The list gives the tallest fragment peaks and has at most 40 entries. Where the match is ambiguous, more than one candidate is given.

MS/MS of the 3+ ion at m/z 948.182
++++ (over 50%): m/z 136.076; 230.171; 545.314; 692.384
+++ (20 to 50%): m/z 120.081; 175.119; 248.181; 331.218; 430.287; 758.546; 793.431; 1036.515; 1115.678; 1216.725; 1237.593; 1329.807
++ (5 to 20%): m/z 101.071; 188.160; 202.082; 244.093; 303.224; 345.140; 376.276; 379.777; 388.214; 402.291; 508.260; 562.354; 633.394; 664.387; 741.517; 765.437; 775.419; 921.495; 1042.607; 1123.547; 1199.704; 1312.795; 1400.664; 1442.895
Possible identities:
#1 [+229.1629]-TVDFTQDSNYLLTGGQDK[+229.1629]LLR: high
Elemental formula: C120[13C]8H206N30[15N]2O40
Calculated mass: 2841.5278 Da
Bonds covered: 15 of 20
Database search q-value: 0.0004
Source protein: Serine-threonine kinase receptor-associated protein (Strap, Q9Z1Z2)
Organism: Mus musculus
Neutral mass: 2841.524 Da
Stretches of unproven order: G14-D17, K18-L20
Fragment annotation: 101.071 immonium Q, 120.081 immonium F, 136.076 immonium Y, 175.119 y1, 202.082 int SN, 230.171 cleaved tag, 244.093 int QD, 303.224 a1, 331.218 b1, 345.140 int TQD, 379.777 y4^2, 402.291 a2, 430.287 b2, 545.314 b3, 664.387 a4, 692.384 b4, 741.517 y4-NH3, 758.546 y4, 765.437 a5, 775.419 b5-H2O, 793.431 b5, 921.495 b6, 1036.515 b7, 1115.678 y8, 1123.547 b8, 1199.704 y9-NH3, 1216.725 y9, 1237.593 b9, 1329.807 y10, 1400.664 b10, 1442.895 y11

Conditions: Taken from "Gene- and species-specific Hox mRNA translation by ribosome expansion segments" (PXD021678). The sample is from Mus musculus. Sample conditions: strain: C3H/10T1/2; material: cell lysate; extract: 4xS1m aptamer RNA pulldown, RNase A eluate. Proteolysis: trypsin. Instrument: LTQ Orbitrap Elite, HCD.